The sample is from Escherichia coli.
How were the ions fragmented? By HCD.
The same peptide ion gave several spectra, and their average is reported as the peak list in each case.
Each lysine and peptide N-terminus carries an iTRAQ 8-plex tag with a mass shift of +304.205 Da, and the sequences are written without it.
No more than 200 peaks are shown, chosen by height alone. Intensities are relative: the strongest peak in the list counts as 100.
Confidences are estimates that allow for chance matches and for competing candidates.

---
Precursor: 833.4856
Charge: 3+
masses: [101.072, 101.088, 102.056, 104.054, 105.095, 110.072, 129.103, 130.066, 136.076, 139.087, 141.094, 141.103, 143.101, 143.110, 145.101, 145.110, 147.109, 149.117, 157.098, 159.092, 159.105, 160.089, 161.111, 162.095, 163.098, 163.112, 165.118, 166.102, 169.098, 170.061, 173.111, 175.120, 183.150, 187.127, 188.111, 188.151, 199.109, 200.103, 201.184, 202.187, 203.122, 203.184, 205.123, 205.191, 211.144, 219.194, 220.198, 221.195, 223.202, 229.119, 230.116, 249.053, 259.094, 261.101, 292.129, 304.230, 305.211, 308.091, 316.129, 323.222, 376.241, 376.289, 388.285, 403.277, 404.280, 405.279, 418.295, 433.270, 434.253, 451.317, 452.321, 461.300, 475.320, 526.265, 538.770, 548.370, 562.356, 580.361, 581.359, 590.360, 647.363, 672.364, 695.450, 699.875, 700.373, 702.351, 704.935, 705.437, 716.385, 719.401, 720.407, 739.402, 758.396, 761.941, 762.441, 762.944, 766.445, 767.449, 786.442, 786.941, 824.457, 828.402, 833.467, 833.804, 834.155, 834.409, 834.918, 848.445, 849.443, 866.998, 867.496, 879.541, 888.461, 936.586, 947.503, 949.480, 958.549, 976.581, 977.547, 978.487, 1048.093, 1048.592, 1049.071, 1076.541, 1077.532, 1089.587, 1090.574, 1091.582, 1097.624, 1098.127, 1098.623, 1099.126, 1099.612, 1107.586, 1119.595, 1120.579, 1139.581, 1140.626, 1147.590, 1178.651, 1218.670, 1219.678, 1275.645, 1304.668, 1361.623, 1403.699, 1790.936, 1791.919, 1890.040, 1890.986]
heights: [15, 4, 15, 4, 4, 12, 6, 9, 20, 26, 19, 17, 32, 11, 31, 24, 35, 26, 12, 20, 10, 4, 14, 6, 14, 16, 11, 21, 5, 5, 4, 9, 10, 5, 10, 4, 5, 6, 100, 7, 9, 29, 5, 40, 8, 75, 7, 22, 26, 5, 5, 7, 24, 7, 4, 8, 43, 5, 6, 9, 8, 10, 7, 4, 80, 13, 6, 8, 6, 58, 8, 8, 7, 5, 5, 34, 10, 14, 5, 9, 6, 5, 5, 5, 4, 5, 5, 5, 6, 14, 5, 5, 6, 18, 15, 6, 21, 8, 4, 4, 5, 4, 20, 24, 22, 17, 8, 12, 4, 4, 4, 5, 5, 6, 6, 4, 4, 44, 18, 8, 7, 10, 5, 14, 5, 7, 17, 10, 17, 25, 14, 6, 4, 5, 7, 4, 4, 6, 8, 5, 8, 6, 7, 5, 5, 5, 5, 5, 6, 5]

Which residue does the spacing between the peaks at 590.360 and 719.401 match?
With a residue mass of 129.043, glutamate (E) matches the gap of 129.041.

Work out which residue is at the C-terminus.
K, that is, lysine.

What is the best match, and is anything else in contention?
VWEEEIKPLWEK
Chance of being right: 99%
Next best: none close

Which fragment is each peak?
404.280 [b1] | 451.317 [y1] | 976.581 [y5] | 305.211 [whole tag] | 766.445 [y3] | 159.092 [Imm-W] | 761.941 [b7^2] | 1090.574 [b6] | 102.056 [Imm-E] | 762.441 [b7^2+i] | 580.361 [y2] | 719.401 [b3] | 405.279 [b1+i] | 848.445 [b4] | 1091.582 [b6+i] | 376.289 [a1] | 1048.592 [y11^2+i] | 562.356 [a2] | 590.360 [b2] | 452.321 [y1+i] | 767.449 [y3+i] | 1048.093 [y11^2] | 762.944 [b7^2+2i] | 879.541 [y4] | 526.265 [int PLWE] | 720.407 [b3+i] | 704.935 [y6^2] | 705.437 [y6^2+i] | 581.359 [y2+i] | 849.443 [b4+i] | 958.549 [y5-H2O] | 866.998 [b9^2] | 867.496 [b9^2+i]

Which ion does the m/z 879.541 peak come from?
The m/z 879.541 peak is y4, meaning the last 4 residues (LWEK), charge 1+.

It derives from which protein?
Thiol:disulfide interchange protein DsbE (dsbE, P0AA86), residues 167 to 178.